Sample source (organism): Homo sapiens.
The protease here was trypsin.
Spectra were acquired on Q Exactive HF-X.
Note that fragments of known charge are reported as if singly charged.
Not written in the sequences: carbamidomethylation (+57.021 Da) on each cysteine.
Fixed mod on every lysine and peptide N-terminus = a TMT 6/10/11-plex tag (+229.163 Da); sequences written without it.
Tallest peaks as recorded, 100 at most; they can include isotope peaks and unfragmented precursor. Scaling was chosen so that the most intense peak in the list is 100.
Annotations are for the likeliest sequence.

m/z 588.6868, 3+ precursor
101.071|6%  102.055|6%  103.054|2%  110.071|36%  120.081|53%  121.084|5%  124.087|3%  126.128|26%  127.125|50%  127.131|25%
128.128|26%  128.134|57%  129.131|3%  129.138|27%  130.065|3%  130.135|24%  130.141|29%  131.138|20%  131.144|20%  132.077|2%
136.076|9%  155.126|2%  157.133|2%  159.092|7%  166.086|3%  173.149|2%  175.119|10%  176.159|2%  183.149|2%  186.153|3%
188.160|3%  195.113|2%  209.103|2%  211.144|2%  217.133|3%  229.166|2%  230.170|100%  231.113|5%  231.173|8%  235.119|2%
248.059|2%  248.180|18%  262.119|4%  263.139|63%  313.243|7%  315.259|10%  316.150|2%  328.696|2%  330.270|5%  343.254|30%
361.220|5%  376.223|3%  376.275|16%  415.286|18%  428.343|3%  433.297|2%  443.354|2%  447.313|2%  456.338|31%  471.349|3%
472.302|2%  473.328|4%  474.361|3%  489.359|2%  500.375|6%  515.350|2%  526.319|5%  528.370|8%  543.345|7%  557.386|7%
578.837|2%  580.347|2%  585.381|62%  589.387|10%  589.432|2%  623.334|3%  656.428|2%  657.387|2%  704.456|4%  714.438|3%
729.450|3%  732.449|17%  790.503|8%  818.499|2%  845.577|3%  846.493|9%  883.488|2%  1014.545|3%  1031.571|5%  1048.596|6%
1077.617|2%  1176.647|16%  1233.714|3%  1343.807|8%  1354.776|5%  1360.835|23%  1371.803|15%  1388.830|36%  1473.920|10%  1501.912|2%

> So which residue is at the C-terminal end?
Residue: phenylalanine (F).

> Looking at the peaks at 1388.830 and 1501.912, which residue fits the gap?
Taking the difference yields 113.082, in agreement with leucine or isoleucine (L/I), residue mass 113.084.

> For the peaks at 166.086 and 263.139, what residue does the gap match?
Gap of 97.053 observed, consistent with residue mass 97.053 for proline (P).

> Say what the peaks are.
101.07 imm. Q, 102.06 imm. E, 120.08 imm. F, 121.08 imm. F iso1, 126.13 reporter, 127.13 reporter, 127.13 reporter, 128.13 reporter, 128.13 reporter, 129.13 reporter, 129.14 reporter, 130.14 reporter, 130.14 reporter, 131.14 reporter, 131.14 reporter, 166.09 y1, 183.15 internal LP-CO, 211.14 internal LP, 230.17 intact tag, 231.17 intact tag iso1, 262.12 internal FN, 263.14 y2, 315.26 a1, 343.25 b1, 376.22 y3, 415.29 internal GK, 428.34 a2, 443.35 internal KL-CO, 456.34 b2, 471.35 internal KL, 528.37 internal GKL, 543.35 internal QGK, 557.39 a3, 585.38 b3, 656.43 internal QGKL, 657.39 internal NQGK, 704.46 a4, 714.44 b4-H2O, 732.45 b4, 790.50 y5, 818.50 a5, 846.49 b5, 1014.55 b7-NH3, 1031.57 b7, 1360.84 a8, 1371.80 b8-NH3, 1388.83 b8, 1473.92 a9, 1501.91 b9

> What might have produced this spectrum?
1. LLEFNQGKLPF (confidence 99%)

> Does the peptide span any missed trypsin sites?
Cleavage was missed after K8, for a total of 1.

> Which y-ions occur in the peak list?
y1, y2, y3 and y5.

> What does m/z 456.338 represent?
The peak at m/z 456.338 belongs to b2, i.e. the first 2 residues (LL), charge 1+.